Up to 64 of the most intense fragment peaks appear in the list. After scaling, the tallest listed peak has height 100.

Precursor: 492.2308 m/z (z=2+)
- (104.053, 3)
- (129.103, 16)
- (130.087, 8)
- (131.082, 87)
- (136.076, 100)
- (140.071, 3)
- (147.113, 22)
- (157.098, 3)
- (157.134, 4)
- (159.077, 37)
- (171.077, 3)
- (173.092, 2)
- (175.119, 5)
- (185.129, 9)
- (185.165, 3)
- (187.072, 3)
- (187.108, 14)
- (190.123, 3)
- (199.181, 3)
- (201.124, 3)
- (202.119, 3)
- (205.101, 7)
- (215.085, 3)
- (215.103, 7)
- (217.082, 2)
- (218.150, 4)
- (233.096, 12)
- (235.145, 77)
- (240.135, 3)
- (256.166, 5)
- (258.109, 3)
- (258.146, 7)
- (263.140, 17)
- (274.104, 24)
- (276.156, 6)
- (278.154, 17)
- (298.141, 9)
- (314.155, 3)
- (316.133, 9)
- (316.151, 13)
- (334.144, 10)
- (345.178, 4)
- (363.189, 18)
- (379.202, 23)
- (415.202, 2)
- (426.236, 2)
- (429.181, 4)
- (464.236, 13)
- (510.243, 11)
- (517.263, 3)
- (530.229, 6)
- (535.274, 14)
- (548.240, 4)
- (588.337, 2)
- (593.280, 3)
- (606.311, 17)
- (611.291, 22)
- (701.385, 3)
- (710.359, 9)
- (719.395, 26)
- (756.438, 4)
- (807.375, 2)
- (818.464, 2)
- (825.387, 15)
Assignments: 147.113 y1, 278.154 y2, 379.202 y3, 510.243 y4, 611.291 y5, 710.359 y6, 825.387 y7, 159.077 b2, 274.104 b3, 129.103 y1-H2O, 130.087 y1-NH3, 593.280 y5-H2O, 807.375 y7-H2O, 131.082 a2, 298.141 int(DVT-H2O), 316.133 int(TMT-H2O), 316.151 int(DVT), 334.144 int(TMT), 104.053 imm M
Peptide matches:
* SADVTMTMK: 99%
Modified residues: none
Monoisotopic mass: 982.4464 Da
Error: +0.7 ppm
Bond coverage: 7 of 8
From protein: Lipoprotein (HMPREF0397_0096, D5RA61)
Residues: 46-54
Order not shown by the fragments: S1-A2
Likely also present: YVLAATSEK, 2+, precursor 491.27. Ions: 263.140 b2, 276.156 y2, 363.189 y3, 464.236 y4, 535.274 y5, 606.311 y6, 719.395 y7, 818.464 y8

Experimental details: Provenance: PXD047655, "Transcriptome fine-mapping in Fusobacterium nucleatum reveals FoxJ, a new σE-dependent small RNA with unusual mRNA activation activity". The sample was obtained from Fusobacterium nucleatum subsp. nucleatum ATCC 23726. Sample conditions: strain: ATCC 23726; material: cells; genome: NZ_CP028109.1. Enzyme: trypsin. Recorded with HCD fragmentation (instrument: Orbitrap Fusion).